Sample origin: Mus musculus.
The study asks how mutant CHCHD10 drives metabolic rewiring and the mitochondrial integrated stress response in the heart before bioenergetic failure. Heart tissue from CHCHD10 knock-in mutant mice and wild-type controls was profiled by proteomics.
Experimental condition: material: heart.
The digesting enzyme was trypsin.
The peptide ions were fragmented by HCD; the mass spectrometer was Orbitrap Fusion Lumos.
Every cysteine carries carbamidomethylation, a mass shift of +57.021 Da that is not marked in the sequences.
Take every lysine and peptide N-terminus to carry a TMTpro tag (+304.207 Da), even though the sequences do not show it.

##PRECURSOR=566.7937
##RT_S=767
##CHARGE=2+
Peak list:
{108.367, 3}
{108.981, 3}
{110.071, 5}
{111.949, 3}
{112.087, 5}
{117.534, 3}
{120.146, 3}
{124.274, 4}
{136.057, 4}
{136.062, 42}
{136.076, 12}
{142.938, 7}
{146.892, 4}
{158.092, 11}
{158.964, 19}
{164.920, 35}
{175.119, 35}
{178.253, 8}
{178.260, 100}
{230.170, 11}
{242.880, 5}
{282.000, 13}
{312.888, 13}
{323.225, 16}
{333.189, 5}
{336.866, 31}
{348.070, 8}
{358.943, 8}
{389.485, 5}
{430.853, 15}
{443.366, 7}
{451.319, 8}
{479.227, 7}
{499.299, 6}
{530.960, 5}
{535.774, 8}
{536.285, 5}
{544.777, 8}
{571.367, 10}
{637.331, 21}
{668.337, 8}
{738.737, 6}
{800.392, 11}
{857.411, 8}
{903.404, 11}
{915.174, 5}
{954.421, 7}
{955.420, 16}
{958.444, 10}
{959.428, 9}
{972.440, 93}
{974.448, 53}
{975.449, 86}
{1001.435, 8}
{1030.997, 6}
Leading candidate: CATYGTR (0.99)
Mods: only the fixed ones
Elemental formula: C41[13C]7H78N12[15N]2O15S
Theoretical neutral mass: 1131.5667 Da
Mass error: +5.4 ppm
Bonds covered: 6 of 6
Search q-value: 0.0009
Species: Mus musculus
Order not shown by the fragments: none
Annotation:
m/z 112.087: immonium R-17
m/z 136.076: immonium Y
m/z 158.092: y1-17
m/z 175.119: y1
m/z 333.189: y3
m/z 479.227: y4-17
m/z 536.285: b2
m/z 637.331: b3
m/z 668.337: y6
m/z 800.392: b4
m/z 857.411: b5